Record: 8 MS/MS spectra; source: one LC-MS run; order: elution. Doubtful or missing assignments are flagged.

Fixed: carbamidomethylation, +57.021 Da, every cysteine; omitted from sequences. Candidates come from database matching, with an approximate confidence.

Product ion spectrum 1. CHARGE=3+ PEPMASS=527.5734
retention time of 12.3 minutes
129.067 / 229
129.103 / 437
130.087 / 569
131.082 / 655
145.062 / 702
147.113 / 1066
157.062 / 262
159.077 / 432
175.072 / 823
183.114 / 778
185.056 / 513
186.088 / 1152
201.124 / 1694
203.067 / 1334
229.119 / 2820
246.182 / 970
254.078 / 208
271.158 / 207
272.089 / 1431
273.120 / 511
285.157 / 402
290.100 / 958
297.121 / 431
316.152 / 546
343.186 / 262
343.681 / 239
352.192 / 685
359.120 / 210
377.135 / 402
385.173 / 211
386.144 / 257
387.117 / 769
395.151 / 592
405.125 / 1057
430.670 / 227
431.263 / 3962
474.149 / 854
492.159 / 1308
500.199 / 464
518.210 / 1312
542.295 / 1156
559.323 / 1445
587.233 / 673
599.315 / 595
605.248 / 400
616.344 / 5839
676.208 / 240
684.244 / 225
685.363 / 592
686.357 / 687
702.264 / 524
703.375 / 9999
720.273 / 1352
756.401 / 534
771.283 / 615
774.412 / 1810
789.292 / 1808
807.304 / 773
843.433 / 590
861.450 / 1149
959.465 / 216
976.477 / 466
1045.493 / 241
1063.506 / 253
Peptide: LDSSDSDSASGQGQVK (secure)
Matched intensity: 89%; Cleavages seen: 12 of 15; Source protein: snRNA-activating protein complex subunit 1 (SNAPC1, Q16533); Position in protein: 287-302; Measured neutral mass: 1579.698 Da
Fragment ions:
129.103 → y1-H2O
130.087 → y1-NH3
131.082 → int. SA-CO
145.062 → int. SG
147.113 → y1
157.062 → int. SS-H2O
159.077 → int. SA
175.072 → int. SS
185.056 → int. DS-H2O
186.088 → int. GQ
201.124 → a2
203.067 → int. DS
229.119 → b2
246.182 → y2
272.089 → int. DSS-H2O
273.120 → int. SGQ
285.157 → int. GQV
290.100 → int. DSS
316.152 → b3
343.186 → y7-H2O++
343.681 → y7-NH3++
352.192 → y7++
377.135 → int. SSDS
385.173 → b4-H2O
405.125 → int. DSSD
431.263 → y4
500.199 → b5-H2O
518.210 → b5
542.295 → y5-NH3
559.323 → y5
587.233 → b6-H2O
599.315 → y6-NH3
605.248 → b6
616.344 → y6
685.363 → y7-H2O
686.357 → y7-NH3
702.264 → b7-H2O
703.375 → y7
720.273 → b7
756.401 → y8-H2O
774.412 → y8
789.292 → b8-H2O
807.304 → b8
843.433 → y9-H2O
861.450 → y9
976.477 → y10
1045.493 → y11-H2O
1063.506 → y11

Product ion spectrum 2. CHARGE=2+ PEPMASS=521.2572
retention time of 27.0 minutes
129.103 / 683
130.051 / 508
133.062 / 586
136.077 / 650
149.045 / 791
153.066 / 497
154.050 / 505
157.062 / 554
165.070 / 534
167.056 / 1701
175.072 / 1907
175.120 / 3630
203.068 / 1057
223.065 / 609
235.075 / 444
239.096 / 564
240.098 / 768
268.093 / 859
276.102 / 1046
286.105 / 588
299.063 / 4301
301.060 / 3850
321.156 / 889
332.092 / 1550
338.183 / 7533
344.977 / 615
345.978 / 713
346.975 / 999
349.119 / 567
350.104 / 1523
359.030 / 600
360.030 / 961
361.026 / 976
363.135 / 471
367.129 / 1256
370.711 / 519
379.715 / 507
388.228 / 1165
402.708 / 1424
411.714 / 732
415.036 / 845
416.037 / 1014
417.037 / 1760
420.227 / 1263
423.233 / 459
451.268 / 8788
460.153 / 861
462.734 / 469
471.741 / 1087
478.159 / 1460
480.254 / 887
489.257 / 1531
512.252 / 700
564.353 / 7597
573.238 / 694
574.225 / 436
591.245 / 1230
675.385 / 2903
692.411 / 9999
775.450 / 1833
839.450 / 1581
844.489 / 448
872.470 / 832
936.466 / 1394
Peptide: DSM(ox)QLIYR (secure)
Matched intensity: 64%; Cleavages seen: 6 of 7; Source protein: snRNA-activating protein complex subunit 4 (SNAPC4, Q5SXM2); Position in protein: 383-390; Measured neutral mass: 1040.500 Da
Fragment ions:
136.077 → immonium Y
175.072 → a2
175.120 → y1
203.068 → b2
235.075 → int. SM(ox)
276.102 → int. M(ox)Q
286.105 → b3-CH4SO
321.156 → y2-NH3
332.092 → b3-H2O
338.183 → y2
350.104 → b3
363.135 → int. SM(ox)Q
388.228 → y6-CH4SO++
411.714 → y6-NH3++
420.227 → y6++
451.268 → y3
460.153 → b4-H2O
478.159 → b4
489.257 → prec-CH4SO++
512.252 → prec-H2O++
564.353 → y4
573.238 → b5-H2O
574.225 → b5-NH3
591.245 → b5
675.385 → y5-NH3
692.411 → y5
775.450 → y6-CH4SO
839.450 → y6

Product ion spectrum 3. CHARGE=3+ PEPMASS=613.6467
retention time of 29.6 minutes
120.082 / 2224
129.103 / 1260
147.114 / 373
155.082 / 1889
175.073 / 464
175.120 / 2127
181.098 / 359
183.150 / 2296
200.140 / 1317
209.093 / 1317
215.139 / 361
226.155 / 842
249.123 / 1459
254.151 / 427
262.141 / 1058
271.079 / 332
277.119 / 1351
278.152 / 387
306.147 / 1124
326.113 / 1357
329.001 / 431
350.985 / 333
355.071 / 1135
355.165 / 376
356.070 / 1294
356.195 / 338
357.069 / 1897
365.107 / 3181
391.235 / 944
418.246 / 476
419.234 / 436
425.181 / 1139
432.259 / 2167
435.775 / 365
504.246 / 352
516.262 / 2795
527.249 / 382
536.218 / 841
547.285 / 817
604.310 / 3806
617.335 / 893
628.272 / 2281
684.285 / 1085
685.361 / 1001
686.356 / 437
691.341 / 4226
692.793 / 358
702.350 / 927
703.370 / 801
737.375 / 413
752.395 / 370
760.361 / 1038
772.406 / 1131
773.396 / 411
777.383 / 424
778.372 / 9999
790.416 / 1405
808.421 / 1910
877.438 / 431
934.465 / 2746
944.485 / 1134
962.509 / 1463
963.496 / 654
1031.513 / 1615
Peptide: QPPLPTSSPGVSSGDSVAR (secure)
Matched intensity: 55%; Cleavages seen: 10 of 18; Source protein: snRNA-activating protein complex subunit 4 (SNAPC4, Q5SXM2); Position in protein: 695-713; Measured neutral mass: 1837.918 Da
Fragment ions:
155.082 → int. PG
175.073 → int. SS
175.120 → y1
209.093 → b2-NH3
254.151 → int. PGV
306.147 → b3-NH3
418.246 → b4-H2O
419.234 → b4-NH3
432.259 → y4
516.262 → y11++
527.249 → int. PTSSPG
547.285 → y5
604.310 → y6
617.335 → b6-NH3
691.341 → y7
702.350 → y15++
760.361 → y8-H2O
778.372 → y8
790.416 → b8-H2O
808.421 → b8
877.438 → y9
934.465 → y10
944.485 → b10-H2O
962.509 → b10
1031.513 → y11

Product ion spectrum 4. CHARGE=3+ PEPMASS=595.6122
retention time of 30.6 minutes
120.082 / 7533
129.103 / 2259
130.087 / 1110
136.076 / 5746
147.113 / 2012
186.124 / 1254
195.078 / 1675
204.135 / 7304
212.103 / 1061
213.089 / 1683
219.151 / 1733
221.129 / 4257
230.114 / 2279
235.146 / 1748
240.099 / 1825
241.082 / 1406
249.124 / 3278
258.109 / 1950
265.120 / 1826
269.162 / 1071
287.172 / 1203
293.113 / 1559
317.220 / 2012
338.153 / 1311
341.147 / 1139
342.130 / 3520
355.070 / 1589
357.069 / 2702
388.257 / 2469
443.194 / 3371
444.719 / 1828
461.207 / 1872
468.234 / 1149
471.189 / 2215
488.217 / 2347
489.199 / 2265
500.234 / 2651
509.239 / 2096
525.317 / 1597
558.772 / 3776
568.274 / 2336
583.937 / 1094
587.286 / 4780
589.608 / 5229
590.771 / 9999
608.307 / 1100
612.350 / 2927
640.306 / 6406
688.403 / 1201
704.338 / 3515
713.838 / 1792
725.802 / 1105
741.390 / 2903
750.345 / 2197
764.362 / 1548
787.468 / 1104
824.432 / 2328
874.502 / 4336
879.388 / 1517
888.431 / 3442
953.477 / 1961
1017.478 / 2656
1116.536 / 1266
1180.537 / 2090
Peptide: QETFVYEM(ox)ESHAIGK (secure)
Matched intensity: 77%; Cleavages seen: 13 of 14; Source protein: snRNA-activating protein complex subunit 3 (SNAPC3, Q92966); Position in protein: 152-166; Measured neutral mass: 1783.815 Da
Fragment ions:
120.082 → immonium F
129.103 → y1-H2O
130.087 → y1-NH3
136.076 → immonium Y
147.113 → y1
186.124 → y2-H2O
204.135 → y2
221.129 → int. TF-CO
230.114 → a2
240.099 → b2-H2O
241.082 → b2-NH3
249.124 → int. TF
258.109 → b2
265.120 → int. YE-CO
293.113 → int. YE
317.220 → y3
341.147 → b3-H2O
342.130 → b3-NH3
388.257 → y4
444.719 → y8++
488.217 → b4-H2O
489.199 → b4-NH3
500.234 → y9-H2O++
509.239 → y9++
525.317 → y5
558.772 → y10-CH4SO++
587.286 → b5-H2O
589.608 → prec-H2O+++
590.771 → y10++
608.307 → y11-CH4SO++
612.350 → y6
640.306 → y11++
713.838 → y12++
725.802 → b12-H2O++
741.390 → y7
750.345 → b6-H2O
764.362 → y13++
824.432 → y8-CH4SO
879.388 → b7-H2O
888.431 → y8
953.477 → y9-CH4SO
1017.478 → y9
1116.536 → y10-CH4SO
1180.537 → y10

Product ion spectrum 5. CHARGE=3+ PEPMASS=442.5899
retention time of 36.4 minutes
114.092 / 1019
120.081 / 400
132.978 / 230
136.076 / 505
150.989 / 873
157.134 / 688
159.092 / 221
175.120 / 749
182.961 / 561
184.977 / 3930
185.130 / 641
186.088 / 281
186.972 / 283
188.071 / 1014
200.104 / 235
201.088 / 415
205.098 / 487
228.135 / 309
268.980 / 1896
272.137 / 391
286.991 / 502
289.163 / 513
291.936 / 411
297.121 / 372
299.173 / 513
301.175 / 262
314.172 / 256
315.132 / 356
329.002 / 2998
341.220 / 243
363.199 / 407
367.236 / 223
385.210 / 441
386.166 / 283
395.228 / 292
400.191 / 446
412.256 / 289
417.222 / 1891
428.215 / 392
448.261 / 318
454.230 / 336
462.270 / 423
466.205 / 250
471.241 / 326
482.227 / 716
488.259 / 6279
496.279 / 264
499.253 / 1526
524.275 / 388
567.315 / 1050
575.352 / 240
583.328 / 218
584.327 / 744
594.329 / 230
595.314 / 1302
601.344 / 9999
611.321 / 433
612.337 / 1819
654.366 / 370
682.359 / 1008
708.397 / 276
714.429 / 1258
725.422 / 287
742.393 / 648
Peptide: LAEANLLLAQNR (secure)
Matched intensity: 59%; Cleavages seen: 10 of 11; Source protein: snRNA-activating protein complex subunit 4 (SNAPC4, Q5SXM2); Position in protein: 101-112; Measured neutral mass: 1324.748 Da
Fragment ions:
157.134 → a2
175.120 → y1
185.130 → b2
186.088 → int. AN
200.104 → int. AQ
201.088 → int. AE
228.135 → int. NL
272.137 → y2-NH3
289.163 → y2
297.121 → int. EAN-H2O
299.173 → int. ANL
301.175 → y5++
314.172 → b3
315.132 → int. EAN
341.220 → int. NLL
385.210 → b4
386.166 → int. AEAN
400.191 → y3-NH3
412.256 → int. ANLL
417.222 → y3
428.215 → int. EANL
482.227 → b5-NH3
488.259 → y4
499.253 → b5
594.329 → b6-H2O
595.314 → b6-NH3
601.344 → y5
612.337 → b6
708.397 → b7-NH3
714.429 → y6
725.422 → b7

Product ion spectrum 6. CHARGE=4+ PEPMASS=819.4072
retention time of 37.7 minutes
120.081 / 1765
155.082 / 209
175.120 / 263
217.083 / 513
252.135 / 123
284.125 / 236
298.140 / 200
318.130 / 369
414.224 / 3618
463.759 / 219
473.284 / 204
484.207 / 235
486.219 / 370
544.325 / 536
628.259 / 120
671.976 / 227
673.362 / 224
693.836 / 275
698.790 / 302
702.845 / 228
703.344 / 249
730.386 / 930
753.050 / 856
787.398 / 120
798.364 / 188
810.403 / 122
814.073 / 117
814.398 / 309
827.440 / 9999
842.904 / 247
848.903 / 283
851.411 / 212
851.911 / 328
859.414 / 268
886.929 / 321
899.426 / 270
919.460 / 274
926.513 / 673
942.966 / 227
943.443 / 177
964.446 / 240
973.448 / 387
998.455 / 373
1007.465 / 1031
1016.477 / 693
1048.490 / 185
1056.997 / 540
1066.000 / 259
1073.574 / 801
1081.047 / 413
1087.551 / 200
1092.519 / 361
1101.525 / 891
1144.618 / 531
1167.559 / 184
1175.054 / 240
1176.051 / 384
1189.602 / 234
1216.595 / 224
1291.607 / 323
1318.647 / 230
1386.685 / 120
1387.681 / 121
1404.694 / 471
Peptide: TDTPAPPTHALSQSPAEADGSVAFVPGEAQVAR (secure)
Matched intensity: 81%; Cleavages seen: 18 of 32; Source protein: snRNA-activating protein complex subunit 4 (SNAPC4, Q5SXM2); Position in protein: 1150-1182; Measured neutral mass: 3273.600 Da
Fragment ions:
120.081 → immonium F
155.082 → int. PG
175.120 → y1
217.083 → b2
284.125 → int. PGE
298.140 → int. PAE
318.130 → b3
414.224 → y8++
463.759 → y9++
473.284 → y4
484.207 → int. PAEAD
486.219 → b5
544.325 → y5
673.362 → y6
693.836 → b14-H2O++
702.845 → b14++
703.344 → b14++ isotope
730.386 → y7
787.398 → y16++
810.403 → y8-NH3
827.440 → y8
842.904 → b17-NH3++
851.411 → b17++
851.911 → y17++
886.929 → b18++
926.513 → y9
964.446 → b20-NH3++
1007.465 → b21-H2O++
1016.477 → b21++
1056.997 → b22-H2O++
1066.000 → b22++
1073.574 → y10
1092.519 → b23-H2O++
1101.525 → b23++
1144.618 → y11
1175.054 → b24++
1189.602 → b12
1386.685 → b14-H2O
1387.681 → b14-H2O isotope
1404.694 → b14

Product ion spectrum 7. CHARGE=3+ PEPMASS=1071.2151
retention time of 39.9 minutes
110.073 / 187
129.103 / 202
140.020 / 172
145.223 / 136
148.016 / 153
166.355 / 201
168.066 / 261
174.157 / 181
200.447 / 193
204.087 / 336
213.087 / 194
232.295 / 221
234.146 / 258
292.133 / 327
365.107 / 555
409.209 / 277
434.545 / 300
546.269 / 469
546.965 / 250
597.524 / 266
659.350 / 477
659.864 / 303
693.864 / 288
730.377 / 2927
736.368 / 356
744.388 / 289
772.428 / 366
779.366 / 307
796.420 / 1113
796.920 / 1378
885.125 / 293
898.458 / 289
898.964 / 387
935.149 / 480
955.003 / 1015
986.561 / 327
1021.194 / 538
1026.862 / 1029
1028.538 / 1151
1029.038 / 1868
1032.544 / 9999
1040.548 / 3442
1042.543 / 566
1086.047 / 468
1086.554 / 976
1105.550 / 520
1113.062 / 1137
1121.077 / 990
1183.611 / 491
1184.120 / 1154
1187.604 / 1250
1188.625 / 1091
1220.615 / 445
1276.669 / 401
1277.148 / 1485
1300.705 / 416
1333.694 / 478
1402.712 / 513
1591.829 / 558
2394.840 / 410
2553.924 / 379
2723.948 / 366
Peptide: DPPVHLLQASSSAQSTPGHLFPNVPAQEASK with an M+1 precursor (favoured); else DPPVHLLQ(deam)ASSSAQSTPGHLFPNVPAQEASK (outside chance); else DPPVHLLQASSSAQ(deam)STPGHLFPNVPAQEASK (outside chance)
Source protein: snRNA-activating protein complex subunit 4 (SNAPC4, Q5SXM2); Position in protein: 826-856; Measured neutral mass: 3210.623 Da (M+1 peak)
Fragment ions, taking the likeliest candidate:
110.073 → immonium H
129.103 → y1-H2O
213.087 → b2
234.146 → y2
292.133 → b3-H2O
409.209 → b4
546.269 → b5
659.350 → b6
730.377 → y7
772.428 → b7
796.420 → y15++
796.920 → y15++ isotope
1032.544 → y30+++
1040.548 → y10
1086.047 → b21++
1086.554 → b21++ isotope
1187.604 → y11
1300.705 → y12
1591.829 → y15

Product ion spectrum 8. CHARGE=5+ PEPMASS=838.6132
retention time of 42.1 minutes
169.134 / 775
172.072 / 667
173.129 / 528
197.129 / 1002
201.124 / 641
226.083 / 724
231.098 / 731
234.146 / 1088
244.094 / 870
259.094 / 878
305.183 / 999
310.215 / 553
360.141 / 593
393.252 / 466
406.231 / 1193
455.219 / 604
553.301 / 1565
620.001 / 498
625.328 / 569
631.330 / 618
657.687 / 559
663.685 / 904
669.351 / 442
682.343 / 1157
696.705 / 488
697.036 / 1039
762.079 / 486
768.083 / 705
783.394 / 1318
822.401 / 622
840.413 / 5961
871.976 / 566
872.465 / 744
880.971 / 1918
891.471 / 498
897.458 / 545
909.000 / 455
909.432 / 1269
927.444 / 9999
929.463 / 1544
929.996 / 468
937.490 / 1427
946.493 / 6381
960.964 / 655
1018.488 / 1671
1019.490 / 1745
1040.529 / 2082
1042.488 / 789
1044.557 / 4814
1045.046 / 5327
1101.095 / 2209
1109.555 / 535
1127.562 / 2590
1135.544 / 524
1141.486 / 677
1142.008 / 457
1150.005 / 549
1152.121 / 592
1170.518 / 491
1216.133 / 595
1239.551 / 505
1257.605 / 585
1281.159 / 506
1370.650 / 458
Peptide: GNVQNIHKEDKPLSLSMPVITEEEENESLSGTEFTASK with an M+1 precursor (probable)
Matched intensity: 75%; Cleavages seen: 20 of 37; Source protein: snRNA-activating protein complex subunit 1 (SNAPC1, Q16533); Position in protein: 326-363; Measured neutral mass: 4188.030 Da (M+1 peak)
Fragment ions:
169.134 → int. PV-CO
172.072 → b2
173.129 → int. LS-CO
197.129 → int. PV
201.124 → int. LS
226.083 → int. EN-H2O
231.098 → int. TE
234.146 → y2
244.094 → int. EN
259.094 → int. EE
305.183 → y3
310.215 → int. PVI
360.141 → int. TEE
406.231 → y4
455.219 → y9-H2O++
553.301 → y5
631.330 → b17+++
663.685 → b18+++
669.351 → int. PVITEE
682.343 → y6
696.705 → b19+++
697.036 → b19+++ isotope
768.083 → b21+++
783.394 → y7
822.401 → y8-H2O
840.413 → y8
872.465 → b16-NH3++
880.971 → b16++
909.432 → y9-H2O
927.444 → y9
937.490 → b17-H2O++
946.493 → b17++
1040.529 → y10
1044.557 → b19++
1101.095 → b20++
1109.555 → y11-H2O
1127.562 → y11
1135.544 → b10
1216.133 → b22++
1370.650 → y13

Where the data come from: The sample originates from Homo sapiens. Peptides were generated by digestion with trypsin. The fragments were produced by HCD.